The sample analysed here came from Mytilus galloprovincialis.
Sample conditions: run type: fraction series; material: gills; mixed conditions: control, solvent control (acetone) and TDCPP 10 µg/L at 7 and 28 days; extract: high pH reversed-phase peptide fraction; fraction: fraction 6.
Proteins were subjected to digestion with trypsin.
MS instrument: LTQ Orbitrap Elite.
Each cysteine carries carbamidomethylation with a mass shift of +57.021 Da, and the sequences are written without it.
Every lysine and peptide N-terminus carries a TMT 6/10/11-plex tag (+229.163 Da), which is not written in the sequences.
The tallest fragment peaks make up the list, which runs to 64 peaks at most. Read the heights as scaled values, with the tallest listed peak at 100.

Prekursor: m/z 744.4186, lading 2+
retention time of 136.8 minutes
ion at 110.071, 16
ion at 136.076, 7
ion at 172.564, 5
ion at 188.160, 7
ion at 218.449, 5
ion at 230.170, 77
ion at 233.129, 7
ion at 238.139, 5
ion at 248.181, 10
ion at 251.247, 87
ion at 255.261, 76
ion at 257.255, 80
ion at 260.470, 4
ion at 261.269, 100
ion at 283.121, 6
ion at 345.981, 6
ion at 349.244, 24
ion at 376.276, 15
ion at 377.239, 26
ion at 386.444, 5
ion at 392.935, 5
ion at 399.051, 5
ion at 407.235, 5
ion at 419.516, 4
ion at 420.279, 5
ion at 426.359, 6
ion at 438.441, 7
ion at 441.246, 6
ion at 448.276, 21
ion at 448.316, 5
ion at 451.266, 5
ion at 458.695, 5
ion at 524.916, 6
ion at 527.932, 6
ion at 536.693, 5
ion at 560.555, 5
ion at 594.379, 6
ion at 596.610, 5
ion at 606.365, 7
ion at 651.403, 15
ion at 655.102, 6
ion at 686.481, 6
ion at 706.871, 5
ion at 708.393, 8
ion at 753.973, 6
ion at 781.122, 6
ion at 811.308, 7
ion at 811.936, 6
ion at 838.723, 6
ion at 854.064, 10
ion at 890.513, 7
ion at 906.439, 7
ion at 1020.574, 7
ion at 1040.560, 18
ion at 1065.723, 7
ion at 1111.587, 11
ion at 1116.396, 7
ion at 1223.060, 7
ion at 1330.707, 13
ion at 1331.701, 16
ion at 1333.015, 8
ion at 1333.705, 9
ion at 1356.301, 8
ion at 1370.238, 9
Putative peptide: FAPYEGFAK
Confidence in the match: 99%
Theoretical neutral mass: 1486.8226 Da
Error: +0.0 ppm
Matched intensity: 25%
Species: Mytilus galloprovincialis
Order not fixed by the main ion series: P3-Y4, F7-A8
Labelled peaks:
230.170: intact tag
377.239: b1
349.244: a1
448.276: b2
1040.560: y7
376.276: y1
651.403: y4
708.393: b4
136.076: imm Y
594.379: y3
420.279: a2